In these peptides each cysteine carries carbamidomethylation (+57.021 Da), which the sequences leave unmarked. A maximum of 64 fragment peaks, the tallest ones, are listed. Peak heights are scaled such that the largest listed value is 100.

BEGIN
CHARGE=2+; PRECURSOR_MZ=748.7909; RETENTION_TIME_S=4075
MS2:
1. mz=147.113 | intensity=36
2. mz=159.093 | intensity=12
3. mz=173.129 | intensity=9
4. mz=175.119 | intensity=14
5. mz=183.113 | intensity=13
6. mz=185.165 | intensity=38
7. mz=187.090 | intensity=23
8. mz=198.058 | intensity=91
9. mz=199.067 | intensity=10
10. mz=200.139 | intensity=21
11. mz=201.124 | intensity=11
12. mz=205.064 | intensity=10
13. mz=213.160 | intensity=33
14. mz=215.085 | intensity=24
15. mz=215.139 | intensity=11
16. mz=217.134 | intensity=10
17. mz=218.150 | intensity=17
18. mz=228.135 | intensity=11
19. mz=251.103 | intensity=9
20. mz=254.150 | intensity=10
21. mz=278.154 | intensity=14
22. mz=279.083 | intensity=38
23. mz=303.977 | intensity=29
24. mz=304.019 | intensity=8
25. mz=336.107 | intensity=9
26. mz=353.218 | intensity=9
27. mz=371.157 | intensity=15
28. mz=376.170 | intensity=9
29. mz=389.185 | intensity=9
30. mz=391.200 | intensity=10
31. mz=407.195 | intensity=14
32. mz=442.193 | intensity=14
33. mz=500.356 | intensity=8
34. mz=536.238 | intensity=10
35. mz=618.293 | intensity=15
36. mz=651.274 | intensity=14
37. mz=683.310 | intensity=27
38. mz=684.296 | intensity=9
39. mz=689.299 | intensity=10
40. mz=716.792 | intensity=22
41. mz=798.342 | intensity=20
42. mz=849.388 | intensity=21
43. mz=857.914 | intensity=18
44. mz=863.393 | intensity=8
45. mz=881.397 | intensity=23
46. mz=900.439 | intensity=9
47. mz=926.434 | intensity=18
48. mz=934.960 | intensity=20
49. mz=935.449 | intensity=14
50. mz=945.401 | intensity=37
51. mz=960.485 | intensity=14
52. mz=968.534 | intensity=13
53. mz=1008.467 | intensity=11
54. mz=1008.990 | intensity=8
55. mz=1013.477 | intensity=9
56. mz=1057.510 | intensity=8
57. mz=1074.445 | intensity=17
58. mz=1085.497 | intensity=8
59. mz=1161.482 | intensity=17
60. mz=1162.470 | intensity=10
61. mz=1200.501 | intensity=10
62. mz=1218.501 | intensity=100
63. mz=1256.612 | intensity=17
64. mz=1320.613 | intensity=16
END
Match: MM(+15.99)GSEFDFEEMK (50%) or M(+15.99)MGSEFDFEEMK (50%)
These differ only in where the modification sits.
Protein match: Rab GDP dissociation inhibitor beta (GDI2, P50397)
Location: 424-435
Neutral mass: 1495.567 Da
Peaks accounted for (top candidate): y(1) at 147.11; y(2) at 278.15; y(3) at 407.20; y(4) at 536.24; y(5) at 683.31; y(6) at 798.34; y(7) at 945.40; y(8) at 1074.45; y(9) at 1161.48; y(10) at 1218.50; b(2) at 279.08; b(3) at 336.11; y(3)-H2O at 389.19; y(10)-H2O at 1200.50; b(2)-CH4SO at 215.09; p-CH4SO(2+) at 716.79

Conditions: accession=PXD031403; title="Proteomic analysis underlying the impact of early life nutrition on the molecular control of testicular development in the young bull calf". In terms of species, the sample is from Bos taurus. Sample details: material: testes parenchyma. The peptides result from digestion with trypsin. Note that the data were acquired on Q Exactive with HCD fragmentation.